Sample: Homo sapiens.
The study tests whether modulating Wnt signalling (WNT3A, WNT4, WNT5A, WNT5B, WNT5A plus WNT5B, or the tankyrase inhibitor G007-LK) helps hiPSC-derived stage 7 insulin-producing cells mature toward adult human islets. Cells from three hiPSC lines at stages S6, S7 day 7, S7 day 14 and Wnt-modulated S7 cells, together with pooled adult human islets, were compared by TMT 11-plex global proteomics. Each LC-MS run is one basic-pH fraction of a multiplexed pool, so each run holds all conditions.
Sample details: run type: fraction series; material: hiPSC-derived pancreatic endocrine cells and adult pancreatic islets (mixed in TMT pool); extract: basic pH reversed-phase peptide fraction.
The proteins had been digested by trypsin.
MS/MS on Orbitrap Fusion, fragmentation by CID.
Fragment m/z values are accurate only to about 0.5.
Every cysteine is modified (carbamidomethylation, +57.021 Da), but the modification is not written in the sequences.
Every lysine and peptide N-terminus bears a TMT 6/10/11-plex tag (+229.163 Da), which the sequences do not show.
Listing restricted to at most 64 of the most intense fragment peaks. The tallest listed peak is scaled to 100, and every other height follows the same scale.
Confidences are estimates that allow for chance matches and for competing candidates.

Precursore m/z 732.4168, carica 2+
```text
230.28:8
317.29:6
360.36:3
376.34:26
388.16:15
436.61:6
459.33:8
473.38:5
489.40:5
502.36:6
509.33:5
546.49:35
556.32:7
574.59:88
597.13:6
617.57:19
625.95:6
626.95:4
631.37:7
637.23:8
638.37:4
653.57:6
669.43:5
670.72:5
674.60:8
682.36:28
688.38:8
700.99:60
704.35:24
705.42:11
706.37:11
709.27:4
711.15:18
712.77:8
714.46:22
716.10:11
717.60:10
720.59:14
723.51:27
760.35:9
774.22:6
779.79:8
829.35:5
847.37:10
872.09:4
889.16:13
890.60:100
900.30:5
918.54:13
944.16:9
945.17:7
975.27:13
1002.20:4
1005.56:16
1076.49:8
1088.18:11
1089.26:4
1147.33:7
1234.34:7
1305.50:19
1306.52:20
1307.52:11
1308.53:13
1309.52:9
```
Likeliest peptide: SAADWSAGIK
Match confidence: 0.99
Error: +0.3 ppm
Intensity explained: 49%
Bond coverage: 9 of 9
Organism: Homo sapiens
Precursor neutral mass: 1462.819 Da
Residues whose order the peaks leave open: none
Fragment ions: 317.29 = b1, 360.36 = a2, 376.34 = y1, 388.16 = b2, 459.33 = b3, 489.40 = y2, 546.49 = y3, 556.32 = b4-H2O, 574.59 = y9++ or b4, 617.57 = y4, 704.35 = y5, 705.42 = y5 M+1, 723.51 = p-H2O++, 760.35 = b5, 829.35 = b6-H2O, 847.37 = b6, 890.60 = y6, 918.54 = b7, 1005.56 = y7, 1076.49 = y8